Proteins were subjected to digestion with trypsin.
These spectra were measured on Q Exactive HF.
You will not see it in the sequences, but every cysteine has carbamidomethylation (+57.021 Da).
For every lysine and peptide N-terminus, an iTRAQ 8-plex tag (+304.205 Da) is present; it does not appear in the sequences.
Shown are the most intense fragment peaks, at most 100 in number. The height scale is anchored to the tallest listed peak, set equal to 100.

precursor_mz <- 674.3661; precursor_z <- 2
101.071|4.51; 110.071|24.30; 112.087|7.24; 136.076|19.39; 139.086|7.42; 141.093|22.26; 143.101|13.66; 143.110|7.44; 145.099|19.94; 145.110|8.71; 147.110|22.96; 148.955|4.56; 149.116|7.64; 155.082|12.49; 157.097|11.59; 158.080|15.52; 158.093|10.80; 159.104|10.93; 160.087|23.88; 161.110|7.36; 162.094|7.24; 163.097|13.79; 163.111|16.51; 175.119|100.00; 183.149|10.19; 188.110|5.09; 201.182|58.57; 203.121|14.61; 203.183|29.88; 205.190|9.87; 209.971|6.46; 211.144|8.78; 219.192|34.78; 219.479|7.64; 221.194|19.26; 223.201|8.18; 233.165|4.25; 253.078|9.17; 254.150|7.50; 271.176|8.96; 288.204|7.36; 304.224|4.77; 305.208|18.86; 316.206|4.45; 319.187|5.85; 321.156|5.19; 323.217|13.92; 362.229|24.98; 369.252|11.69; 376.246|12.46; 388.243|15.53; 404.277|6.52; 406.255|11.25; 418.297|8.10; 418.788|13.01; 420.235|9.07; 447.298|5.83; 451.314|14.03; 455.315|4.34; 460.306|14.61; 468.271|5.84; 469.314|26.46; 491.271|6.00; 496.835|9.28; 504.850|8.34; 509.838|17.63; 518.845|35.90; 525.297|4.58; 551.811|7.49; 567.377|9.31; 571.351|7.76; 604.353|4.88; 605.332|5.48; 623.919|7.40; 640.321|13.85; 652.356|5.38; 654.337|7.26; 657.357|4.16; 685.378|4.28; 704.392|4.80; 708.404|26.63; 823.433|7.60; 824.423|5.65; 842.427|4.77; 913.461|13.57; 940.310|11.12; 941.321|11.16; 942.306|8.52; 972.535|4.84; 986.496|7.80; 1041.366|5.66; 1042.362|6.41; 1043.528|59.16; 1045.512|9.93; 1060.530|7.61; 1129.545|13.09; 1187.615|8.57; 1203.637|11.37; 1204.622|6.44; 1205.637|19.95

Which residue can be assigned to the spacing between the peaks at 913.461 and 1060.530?
The step is 147.069; phenylalanine (F) has residue mass 147.068 and matches it.

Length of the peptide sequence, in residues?
It has 9 residues.

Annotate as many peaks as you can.
175.12: y1 +R, 288.20: y2 +I, 708.40: y6, 823.43: y7 +D, 986.50: y8 +Y, 525.30: b2 +GY, 640.32: b3 +D, 842.43: b5 +TT, 913.46: b6 +A, 1060.53: b7 +F, 158.09: y1-NH3, 271.18: y2-NH3, 112.09: imm R-NH3, 136.08: imm Y

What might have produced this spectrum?
GYDTTAFIR, very strong, 99%

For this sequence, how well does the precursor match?
Calculation gives m/z 674.3641, hence an error of +2.9 ppm.

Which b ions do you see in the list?
b2, b3, b5, b6 and b7.

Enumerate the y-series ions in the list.
y1, y2, y6, y7 and y8.